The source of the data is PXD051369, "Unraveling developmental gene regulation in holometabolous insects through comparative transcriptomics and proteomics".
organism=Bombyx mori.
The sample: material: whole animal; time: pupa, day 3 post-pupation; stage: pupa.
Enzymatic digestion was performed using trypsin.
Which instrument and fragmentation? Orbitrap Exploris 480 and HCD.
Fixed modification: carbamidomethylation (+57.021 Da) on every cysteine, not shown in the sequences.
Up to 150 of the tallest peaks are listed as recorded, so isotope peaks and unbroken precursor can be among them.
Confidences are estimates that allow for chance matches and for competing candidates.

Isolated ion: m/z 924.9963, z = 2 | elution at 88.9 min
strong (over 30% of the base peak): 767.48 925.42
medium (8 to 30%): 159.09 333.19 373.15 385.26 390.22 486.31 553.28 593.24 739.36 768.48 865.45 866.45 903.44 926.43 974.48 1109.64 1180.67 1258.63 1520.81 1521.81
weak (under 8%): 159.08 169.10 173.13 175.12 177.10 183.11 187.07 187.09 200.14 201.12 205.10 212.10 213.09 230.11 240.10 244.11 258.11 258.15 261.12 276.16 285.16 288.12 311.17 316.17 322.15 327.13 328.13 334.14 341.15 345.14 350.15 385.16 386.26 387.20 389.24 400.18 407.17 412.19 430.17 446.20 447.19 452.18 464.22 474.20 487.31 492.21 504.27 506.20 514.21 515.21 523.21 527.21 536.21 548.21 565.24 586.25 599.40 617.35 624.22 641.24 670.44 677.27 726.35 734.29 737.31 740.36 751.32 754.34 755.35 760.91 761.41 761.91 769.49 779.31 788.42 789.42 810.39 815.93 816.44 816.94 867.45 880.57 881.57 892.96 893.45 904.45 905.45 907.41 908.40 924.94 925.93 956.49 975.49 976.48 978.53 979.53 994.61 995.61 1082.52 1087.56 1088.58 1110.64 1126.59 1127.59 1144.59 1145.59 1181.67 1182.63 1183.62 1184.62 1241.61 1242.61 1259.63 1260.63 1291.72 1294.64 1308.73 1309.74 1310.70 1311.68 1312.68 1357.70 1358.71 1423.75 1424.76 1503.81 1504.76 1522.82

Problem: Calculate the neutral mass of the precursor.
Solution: That works out to 1847.978 Da: (m/z − 1.00728) × 2.

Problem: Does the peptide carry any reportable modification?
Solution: None.

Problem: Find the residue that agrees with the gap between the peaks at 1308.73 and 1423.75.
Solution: The gap is 115.02, which matches aspartate (D), residue mass 115.03.

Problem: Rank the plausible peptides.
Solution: VTQPDQADNLPALTPLR, probability 99%

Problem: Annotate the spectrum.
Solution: y1+ (175.12) | y3+ (385.26) | y4+ (486.31) | y5+ (599.40) | y7+ (767.48) | y8+ (880.57) | y9+ (994.61) | y10+ (1109.64) | y11+ (1180.67) | y12+ (1308.73) | y13+ (1423.75) | y14+ (1520.81) | y14++ (760.91) | b2+ (201.12) | b10+ (1082.52) | y12-NH3+ (1291.72) | y15-H2O++ (815.93) | b2-H2O+ (183.11) | b3-H2O+ (311.17) | a2+ (173.13) | int(QPD) (341.15) | int(PDQA) (412.19) | int(PDQAD) (527.21) | y3+ M+1 (386.26) | y4+ M+1 (487.31) | y14++ M+1 (761.41) | y14++ M+2 (761.91) | y7+ M+1 (768.48) | y15-H2O++ M+1 (816.44) | y15-H2O++ M+2 (816.94) | y8+ M+1 (881.57) | y9+ M+1 (995.61) | y10+ M+1 (1110.64) | y11+ M+1 (1181.67) | y12+ M+1 (1309.74) | y13+ M+1 (1424.76) | y14+ M+1 (1521.81) | y14+ M+2 (1522.82)

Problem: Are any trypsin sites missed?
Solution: Count: 0.

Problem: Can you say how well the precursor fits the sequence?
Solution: Taking 924.9943 as the calculated m/z, the error equals +2.1 ppm.

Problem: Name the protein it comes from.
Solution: KETTIN (Bmkettin, Q8T103), residues 4714 to 4730.